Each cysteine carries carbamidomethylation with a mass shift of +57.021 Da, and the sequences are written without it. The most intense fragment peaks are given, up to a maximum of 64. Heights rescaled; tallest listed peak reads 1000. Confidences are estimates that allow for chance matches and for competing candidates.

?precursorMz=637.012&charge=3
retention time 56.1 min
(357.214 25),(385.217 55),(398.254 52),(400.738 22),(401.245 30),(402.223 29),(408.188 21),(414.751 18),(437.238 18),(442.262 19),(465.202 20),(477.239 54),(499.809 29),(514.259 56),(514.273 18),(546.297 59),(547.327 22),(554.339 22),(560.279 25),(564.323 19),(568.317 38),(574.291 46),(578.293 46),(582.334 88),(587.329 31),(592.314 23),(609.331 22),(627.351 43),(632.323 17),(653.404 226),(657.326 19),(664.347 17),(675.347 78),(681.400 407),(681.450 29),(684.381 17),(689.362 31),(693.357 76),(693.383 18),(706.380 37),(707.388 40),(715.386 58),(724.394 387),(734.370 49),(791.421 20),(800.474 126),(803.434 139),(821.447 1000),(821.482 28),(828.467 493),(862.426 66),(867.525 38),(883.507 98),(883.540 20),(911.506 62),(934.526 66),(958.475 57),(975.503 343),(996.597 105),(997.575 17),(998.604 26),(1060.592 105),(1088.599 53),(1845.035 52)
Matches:
  IQRPSVFM(ox)LPPLEHTK (confident)
PTMs: oxidation on M8 | Theoretical neutral mass: 1908.0291 Da | Matched intensity: 72% | Protein match: Ig-like domain-containing protein (A0A8C9Z2A6)
Assigned peaks: 385.22 y3; 402.22 y7-H2O²⁺; 437.24 PPLE internal; 477.24 PLEH internal; 514.26 y4; 554.34 a5; 564.32 b5-H2O; 574.29 PPLEH internal; 578.29 PLEHT internal; 582.33 b5; 609.33 y5-H2O; 653.40 a6; 664.35 y11²⁺; 675.35 PPLEHT internal; 681.40 b6; 706.38 y6-H2O; 724.39 y6; 800.47 a7; 803.43 y7-H2O; 821.45 y7; 828.47 b7; 911.51 b8-CH4SO; 934.53 y8; 958.48 b8-NH3; 975.50 b8

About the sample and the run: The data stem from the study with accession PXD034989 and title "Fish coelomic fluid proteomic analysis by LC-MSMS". Protease for the digest: trypsin. Tandem mass spectra were obtained on timsTOF Pro.